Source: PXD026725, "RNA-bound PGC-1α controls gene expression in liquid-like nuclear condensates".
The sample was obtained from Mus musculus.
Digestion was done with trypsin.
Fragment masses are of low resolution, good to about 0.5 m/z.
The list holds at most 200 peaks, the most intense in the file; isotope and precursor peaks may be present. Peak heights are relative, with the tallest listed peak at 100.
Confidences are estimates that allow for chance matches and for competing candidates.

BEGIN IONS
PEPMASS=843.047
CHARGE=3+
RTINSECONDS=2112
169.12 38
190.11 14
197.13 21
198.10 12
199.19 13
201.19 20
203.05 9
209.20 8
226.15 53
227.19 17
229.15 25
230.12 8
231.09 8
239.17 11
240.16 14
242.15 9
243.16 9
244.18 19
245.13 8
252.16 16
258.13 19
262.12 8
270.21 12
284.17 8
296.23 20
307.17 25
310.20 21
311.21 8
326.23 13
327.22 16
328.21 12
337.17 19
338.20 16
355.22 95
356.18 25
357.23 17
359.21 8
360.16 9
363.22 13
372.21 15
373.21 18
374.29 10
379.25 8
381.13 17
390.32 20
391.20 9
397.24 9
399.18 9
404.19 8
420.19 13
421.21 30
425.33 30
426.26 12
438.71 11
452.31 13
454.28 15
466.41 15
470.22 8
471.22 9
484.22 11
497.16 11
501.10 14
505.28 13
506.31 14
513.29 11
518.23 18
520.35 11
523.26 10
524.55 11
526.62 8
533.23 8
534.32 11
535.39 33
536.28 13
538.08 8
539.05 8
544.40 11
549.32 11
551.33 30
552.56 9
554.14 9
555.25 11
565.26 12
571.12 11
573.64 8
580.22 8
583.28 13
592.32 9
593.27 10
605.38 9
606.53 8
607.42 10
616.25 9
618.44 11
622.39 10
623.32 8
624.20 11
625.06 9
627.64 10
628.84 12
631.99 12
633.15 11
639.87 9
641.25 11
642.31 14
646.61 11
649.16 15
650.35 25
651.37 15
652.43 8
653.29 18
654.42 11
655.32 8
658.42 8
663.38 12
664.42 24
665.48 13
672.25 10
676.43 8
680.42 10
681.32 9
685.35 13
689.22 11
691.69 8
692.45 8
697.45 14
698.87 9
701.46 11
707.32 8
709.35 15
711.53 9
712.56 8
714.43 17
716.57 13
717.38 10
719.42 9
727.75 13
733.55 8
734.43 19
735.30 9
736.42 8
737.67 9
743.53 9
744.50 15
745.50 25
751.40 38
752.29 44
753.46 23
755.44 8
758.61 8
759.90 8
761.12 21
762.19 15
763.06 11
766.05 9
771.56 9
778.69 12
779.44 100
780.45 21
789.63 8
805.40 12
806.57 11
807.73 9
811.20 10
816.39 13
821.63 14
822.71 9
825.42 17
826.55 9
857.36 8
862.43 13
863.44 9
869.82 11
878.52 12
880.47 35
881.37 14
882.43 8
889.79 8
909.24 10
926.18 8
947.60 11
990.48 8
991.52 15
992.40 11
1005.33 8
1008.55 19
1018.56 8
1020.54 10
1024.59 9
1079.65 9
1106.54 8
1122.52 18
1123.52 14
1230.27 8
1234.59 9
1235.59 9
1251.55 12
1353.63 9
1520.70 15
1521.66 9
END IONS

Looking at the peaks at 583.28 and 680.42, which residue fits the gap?
Taking the difference yields 97.14, in agreement with proline (P), residue mass 97.05.

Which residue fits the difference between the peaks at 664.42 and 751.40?
Observed 86.98, residue mass 87.03, matched to serine (S).

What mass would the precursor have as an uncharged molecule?
Mass (neutral) 2526.119 Da, computed as (m/z − 1.00728) × 3.

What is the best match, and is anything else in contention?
{"VEPQEPVVEPATENQESENNC(cam)K": 0.99}

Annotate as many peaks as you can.
201.19 → a2
229.15 → b2
307.17 → y2
326.23 → b3
404.19 → y3-NH3
421.21 → y3
454.28 → b4
518.23 → y4-NH3
535.39 → y4
536.28 → y4 isotope
583.28 → b5
663.38 → b6-NH3
664.42 → y5
665.48 → y5 isotope
680.42 → b6
751.40 → y6
779.44 → b7
780.45 → b7 isotope
825.42 → y14 2+
862.43 → y7-H2O
878.52 → b8
880.47 → y7
881.37 → y7 isotope
1008.55 → y8
1122.52 → y9
1123.52 → y9 isotope
1251.55 → y10
1520.70 → y13
1521.66 → y13 isotope

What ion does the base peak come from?
mz=779.44; ion=b7; description=the first 7 residues (VEPQEPV), charge 1+

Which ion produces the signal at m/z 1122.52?
The peak at m/z 1122.52 is the ion y9, which here means the last 9 residues (NQESENNCK), charge 1+.

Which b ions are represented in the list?
b2, b3, b4, b5, b6, b7 and b8.